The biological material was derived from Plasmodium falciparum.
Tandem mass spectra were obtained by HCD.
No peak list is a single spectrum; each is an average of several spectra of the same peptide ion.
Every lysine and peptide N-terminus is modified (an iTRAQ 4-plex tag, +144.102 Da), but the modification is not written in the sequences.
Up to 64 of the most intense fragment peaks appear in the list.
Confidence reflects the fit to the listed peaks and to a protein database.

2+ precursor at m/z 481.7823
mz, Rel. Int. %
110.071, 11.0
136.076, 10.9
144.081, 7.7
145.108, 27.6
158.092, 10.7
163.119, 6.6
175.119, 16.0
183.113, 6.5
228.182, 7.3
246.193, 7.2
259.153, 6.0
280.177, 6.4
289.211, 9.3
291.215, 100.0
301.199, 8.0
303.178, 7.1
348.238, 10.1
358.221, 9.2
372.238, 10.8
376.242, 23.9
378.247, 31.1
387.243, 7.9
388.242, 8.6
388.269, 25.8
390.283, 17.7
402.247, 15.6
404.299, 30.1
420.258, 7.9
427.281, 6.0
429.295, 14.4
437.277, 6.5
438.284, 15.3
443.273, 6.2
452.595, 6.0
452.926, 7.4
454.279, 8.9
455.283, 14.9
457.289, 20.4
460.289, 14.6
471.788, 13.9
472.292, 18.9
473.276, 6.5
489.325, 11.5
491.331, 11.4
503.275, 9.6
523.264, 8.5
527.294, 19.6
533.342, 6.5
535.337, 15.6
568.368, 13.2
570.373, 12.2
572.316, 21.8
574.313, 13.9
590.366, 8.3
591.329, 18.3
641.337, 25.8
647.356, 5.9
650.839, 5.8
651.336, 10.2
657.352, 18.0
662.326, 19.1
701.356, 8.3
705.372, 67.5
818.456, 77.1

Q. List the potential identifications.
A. LNMATLR 99%

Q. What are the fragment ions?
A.
y1	175.119
y4	460.289
y5	591.329
y6	705.372
b2	372.238
b3	503.275
b4	574.313
y1-NH3	158.092
b5-H2O	657.352
tag ion	145.108

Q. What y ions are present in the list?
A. y1, y4, y5 and y6.

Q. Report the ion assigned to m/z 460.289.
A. Ion y4 is the peak at m/z 460.289: the last 4 residues (ATLR), charge 1+.